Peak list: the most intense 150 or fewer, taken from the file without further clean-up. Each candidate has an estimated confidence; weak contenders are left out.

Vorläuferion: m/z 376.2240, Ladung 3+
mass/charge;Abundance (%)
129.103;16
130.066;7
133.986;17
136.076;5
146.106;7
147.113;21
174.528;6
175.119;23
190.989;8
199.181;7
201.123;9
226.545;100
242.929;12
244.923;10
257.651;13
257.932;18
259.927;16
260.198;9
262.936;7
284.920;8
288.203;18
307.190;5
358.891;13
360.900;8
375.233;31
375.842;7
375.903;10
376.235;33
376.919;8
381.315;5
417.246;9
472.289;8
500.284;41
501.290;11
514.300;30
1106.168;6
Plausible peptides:
1. IRTEIPELR, probability 0.99
Mods: none
Elemental formula: C49H87N15O15
Theoretical neutral mass: 1125.6506 Da
Error: -0.4 ppm
Intensity explained: 28%
Backbone bonds with an ion: 5 of 8
Protein: sphinganine-1-phosphate aldolase (FOMPIDRAFT_1113557, S8EHW3)
Residues: 428-436
Order not fixed by the main ion series: I1-E4
Labelled peaks: 175.119 y1, 257.651 y4++, 288.203 y2, 307.190 b5++, 417.246 y3, 472.289 a4, 500.284 b4, 501.290 b4 isotope, 514.300 y4

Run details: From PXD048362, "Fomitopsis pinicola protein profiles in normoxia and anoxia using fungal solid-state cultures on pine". The origin of the sample is Fomitopsis pinicola. Cleaved with trypsin. The instrument used was Orbitrap Exploris 480.